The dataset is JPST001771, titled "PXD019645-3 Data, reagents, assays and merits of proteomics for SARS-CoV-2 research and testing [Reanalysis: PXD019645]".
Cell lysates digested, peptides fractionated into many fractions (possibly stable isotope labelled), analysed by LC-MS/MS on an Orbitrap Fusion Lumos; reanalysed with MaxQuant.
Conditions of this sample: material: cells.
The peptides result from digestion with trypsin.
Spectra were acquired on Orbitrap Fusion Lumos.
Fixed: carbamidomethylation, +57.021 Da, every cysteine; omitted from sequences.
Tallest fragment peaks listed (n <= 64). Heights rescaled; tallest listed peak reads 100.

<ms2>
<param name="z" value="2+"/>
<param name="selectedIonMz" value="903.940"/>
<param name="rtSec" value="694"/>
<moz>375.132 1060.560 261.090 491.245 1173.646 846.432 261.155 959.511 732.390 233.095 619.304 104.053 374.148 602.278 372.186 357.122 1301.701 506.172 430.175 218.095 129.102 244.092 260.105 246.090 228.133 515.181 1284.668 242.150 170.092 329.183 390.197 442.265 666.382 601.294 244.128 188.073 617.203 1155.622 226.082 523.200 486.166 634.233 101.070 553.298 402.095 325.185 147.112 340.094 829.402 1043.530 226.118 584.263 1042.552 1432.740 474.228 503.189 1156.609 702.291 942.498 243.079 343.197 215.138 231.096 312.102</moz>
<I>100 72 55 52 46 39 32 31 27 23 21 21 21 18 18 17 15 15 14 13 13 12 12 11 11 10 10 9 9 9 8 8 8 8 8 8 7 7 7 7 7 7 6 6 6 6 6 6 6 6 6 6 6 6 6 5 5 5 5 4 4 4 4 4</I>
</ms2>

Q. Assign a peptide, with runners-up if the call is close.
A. MENMQLTLNLQTENK, 0.99

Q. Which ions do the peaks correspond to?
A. 101.070 immonium Q | 104.053 immonium M | 129.102 y1-H2O | 147.112 y1 | 215.138 internal LT | 218.095 internal NM-CO | 226.082 internal EN-H2O | 228.133 internal LN | 231.096 internal TE | 233.095 a2 | 242.150 internal QL | 243.079 b2-H2O | 244.092 internal EN | 244.128 y2-NH3 | 246.090 internal NM | 260.105 internal MQ | 261.090 b2 | 261.155 y2 | 325.185 internal QLT-H2O | 329.183 internal TLN | 343.197 internal QLT | 357.122 b3-H2O | 372.186 y3-H2O | 374.148 internal NMQ | 375.132 b3 | 390.197 y3 | 442.265 internal LTLN | 491.245 y4 | 503.189 internal ENMQ | 506.172 b4 | 601.294 y5-H2O | 602.278 y5-NH3 | 617.203 b5-NH3 | 619.304 y5 | 634.233 b5 | 732.390 y6 | 829.402 y7-NH3 | 846.432 y7 | 959.511 y8 | 1042.552 y9-H2O | 1043.530 y9-NH3 | 1060.560 y9 | 1155.622 y10-H2O | 1156.609 y10-NH3 | 1173.646 y10 | 1284.668 y11-NH3 | 1301.701 y11 | 1432.740 y12

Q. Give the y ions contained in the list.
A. y1, y2, y3, y4, y5, y6, y7, y8, y9, y10, y11 and y12.

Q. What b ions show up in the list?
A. b2, b3, b4 and b5.

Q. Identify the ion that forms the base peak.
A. The peak at m/z 375.132 belongs to b3, i.e. the first 3 residues (MEN), charge 1+.